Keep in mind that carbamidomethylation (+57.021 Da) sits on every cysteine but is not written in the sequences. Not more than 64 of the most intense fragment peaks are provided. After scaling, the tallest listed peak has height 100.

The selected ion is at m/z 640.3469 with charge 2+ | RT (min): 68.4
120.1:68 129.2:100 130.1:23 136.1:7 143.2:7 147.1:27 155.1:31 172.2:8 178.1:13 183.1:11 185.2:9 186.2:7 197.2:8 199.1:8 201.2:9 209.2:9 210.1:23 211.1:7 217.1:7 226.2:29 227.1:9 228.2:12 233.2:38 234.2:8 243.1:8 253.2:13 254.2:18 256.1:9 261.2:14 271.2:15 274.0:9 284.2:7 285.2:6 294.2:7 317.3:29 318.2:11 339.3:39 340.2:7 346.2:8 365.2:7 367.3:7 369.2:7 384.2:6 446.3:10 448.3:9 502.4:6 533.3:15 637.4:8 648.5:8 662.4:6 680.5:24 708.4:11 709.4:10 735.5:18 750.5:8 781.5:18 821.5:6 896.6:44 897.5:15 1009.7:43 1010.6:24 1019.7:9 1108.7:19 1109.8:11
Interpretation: (carb)-KVLDTFSEGLK
Match probability: 0.90
Modified residues: carbamylation on the N-terminus; Chemical formula: C57H94N14O19; Calculated mass: 1278.6820 Da; Precursor mass error: -2.1 ppm; Share of listed intensity explained: 50%; Bond coverage: 9 of 10; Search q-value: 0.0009; Order not shown by the fragments: G9-L10
Fragment annotation: immonium F 120.1; y1-18 129.2; y1 147.1; b1 172.2; b2-18 253.2; b2-17 254.2; b2 271.2; y3 317.3; b3-17 367.3; y4 446.3; y5 533.3; y6-18 662.4; y6 680.5; y7 781.5; y8 896.6; y8+i 897.5; y9 1009.7; y9+i 1010.6; y10 1108.7; y10+i 1109.8

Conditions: The peptides result from digestion with trypsin. The spectra were recorded with HCD fragmentation. Fragment tolerance: 0.5 m/z.